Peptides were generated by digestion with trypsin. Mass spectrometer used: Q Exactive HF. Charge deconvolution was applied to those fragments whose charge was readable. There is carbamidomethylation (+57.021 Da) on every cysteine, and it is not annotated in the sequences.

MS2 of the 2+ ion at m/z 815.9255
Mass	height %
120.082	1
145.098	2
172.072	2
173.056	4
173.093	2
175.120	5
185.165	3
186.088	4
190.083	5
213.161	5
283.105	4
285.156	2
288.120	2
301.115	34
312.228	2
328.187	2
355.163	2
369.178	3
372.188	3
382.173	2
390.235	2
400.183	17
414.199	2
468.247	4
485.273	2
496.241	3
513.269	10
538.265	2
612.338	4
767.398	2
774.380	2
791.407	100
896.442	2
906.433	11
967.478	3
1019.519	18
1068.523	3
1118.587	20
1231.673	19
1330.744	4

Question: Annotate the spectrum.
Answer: [(175.12, "y1 +R"), (538.27, "y4 +FSE"), (791.41, "y7 +PGV"), (906.43, "y8 +D"), (1019.52, "y9 +I"), (1118.59, "y10 +V"), (1231.67, "y11 +L"), (1330.74, "y12 +V"), (173.06, "b2 +DG"), (301.12, "b3 +Q"), (400.18, "b4 +V"), (513.27, "b5 +L"), (612.34, "b6 +V"), (774.38, "y7-NH3"), (283.11, "b3-H2O"), (382.17, "b4-H2O"), (496.24, "b5-NH3"), (372.19, "a4"), (485.27, "a5"), (185.17, "internal-VL-CO"), (186.09, "internal-GQ"), (213.16, "internal-VL"), (285.16, "internal-GQV"), (312.23, "internal-VLV"), (328.19, "internal-VID"), (369.18, "internal-DPGV"), (120.08, "immonium F")]

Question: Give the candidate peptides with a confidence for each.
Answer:
* DGQVLVIDPGVFSER - 99%

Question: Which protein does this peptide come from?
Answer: Metal-dependent hydrolase (SRIMR7_07565, A0ABY3YX94), residues 19 to 33.

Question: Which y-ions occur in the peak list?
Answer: y1, y4, y7, y8, y9, y10, y11 and y12.

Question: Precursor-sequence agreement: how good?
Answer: m/z calculated: 815.9254. Resulting error: +0.1 ppm.